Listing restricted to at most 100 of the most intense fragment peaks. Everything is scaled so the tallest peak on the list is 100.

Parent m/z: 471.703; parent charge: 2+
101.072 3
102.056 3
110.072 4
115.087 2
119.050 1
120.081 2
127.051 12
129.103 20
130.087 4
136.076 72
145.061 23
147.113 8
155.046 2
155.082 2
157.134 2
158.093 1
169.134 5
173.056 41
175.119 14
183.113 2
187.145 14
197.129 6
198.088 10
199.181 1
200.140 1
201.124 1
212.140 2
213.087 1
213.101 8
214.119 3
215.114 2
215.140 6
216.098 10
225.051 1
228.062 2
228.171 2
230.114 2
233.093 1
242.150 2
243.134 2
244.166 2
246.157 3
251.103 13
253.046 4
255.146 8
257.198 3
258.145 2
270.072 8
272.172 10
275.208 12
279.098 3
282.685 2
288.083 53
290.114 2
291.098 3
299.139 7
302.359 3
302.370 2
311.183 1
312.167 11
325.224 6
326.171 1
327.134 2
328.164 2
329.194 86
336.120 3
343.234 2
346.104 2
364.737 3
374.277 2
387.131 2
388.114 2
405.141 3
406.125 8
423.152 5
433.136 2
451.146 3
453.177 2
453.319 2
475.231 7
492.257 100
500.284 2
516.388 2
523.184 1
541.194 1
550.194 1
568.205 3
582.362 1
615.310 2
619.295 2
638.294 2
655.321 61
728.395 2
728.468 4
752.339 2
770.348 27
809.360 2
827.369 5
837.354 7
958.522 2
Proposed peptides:
1. DGDYYGPR, very high, 99%
Modified residues: none
Elemental formula: C41H55N11O15
Calculated mass: 941.3879 Da
Intensity explained: 70%
Cleavages seen: 7 of 7
Measured neutral mass: 941.391 Da
Residues the ladder does not order: none
Peak labels:
- imm Y, 136.076
- a(2), 145.061
- b(2)-H2O, 155.046
- internal GP, 155.082
- y(1)-NH3, 158.093
- b(2), 173.056
- y(1), 175.119
- internal DY-CO, 251.103
- y(2)-NH3, 255.146
- b(3)-H2O, 270.072
- y(2), 272.172
- internal DY, 279.098
- b(3), 288.083
- internal YY-CO, 299.139
- y(3)-H2O, 311.183
- y(3)-NH3, 312.167
- internal YY, 327.134
- y(5)++, 328.164
- y(3), 329.194
- internal GDY, 336.120
- a(4), 423.152
- b(4)-H2O, 433.136
- b(4), 451.146
- y(4)-NH3, 475.231
- y(4), 492.257
- y(5)-NH3, 638.294
- y(5), 655.321
- y(6)-H2O, 752.339
- y(6), 770.348
- y(7)-H2O, 809.360
- y(7), 827.369

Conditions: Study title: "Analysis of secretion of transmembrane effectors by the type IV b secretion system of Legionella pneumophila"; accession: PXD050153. Sample: Legionella pneumophila. The study asks how transmembrane-domain effectors of Legionella pneumophila are secreted by the type IVb (Dot/Icm) secretion system. Bacterial crude membranes were separated on a sucrose density gradient into 12 fractions, and fractions were analysed by in-gel digestion and LC-MS/MS to profile effector localisation. Some inner membrane samples were urea-extracted before analysis. Peptides were generated by digestion with trypsin. Mass spectrometer Q Exactive, fragmentation HCD.